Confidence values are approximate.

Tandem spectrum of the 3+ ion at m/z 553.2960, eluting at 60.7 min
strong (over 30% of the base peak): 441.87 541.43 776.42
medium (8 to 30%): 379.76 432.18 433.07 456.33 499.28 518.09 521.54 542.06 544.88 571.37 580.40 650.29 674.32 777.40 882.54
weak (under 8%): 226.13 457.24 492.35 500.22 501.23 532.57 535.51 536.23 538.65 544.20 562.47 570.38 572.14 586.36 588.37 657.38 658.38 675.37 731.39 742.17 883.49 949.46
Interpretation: (+229.16)-ETQSTPQSAPQVR [very high, 99%]
Modifications: a TMT 6/10/11-plex tag on the N-terminus | Formula: C66[13C]4H117N20[15N]O25 | Calculated mass: 1656.8634 Da | Precursor mass error: +1.7 ppm | Share of listed intensity explained: 52% | Bond coverage: 6 of 12 | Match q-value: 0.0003 | Protein's organism: Homo sapiens
Fragment matches: 432.18 a2 | 441.87 y8++ | 499.28 y4 | 500.22 y4 isotope | 544.88 b8++ | 570.38 y5 | 571.37 b9-H2O++ or b3-NH3 | 580.40 b9++ | 588.37 b3 | 650.29 y12++ | 675.37 b4 | 776.42 b5 | 777.40 b5 isotope | 882.54 y8 | 883.49 y8 isotope

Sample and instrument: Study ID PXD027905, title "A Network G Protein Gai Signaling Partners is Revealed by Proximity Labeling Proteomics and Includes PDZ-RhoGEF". This sample is of Homo sapiens origin. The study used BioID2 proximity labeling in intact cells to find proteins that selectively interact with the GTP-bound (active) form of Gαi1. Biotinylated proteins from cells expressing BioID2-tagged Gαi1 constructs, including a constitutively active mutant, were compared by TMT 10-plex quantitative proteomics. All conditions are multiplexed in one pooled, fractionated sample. Reduction with DTT, chloroacetamide alkylation, trypsin digestion, C18 desalting, TMT10plex labeling, pooled, high-pH reversed-phase fractionation into 8 fractions; nano-LC C18 50 cm, Orbitrap Fusion, multinotch SPS-MS3 quantitation. Digest: trypsin. The instrument was Orbitrap Fusion, and the fragmentation method was CID. Fragment m/z values are accurate only to about 0.5.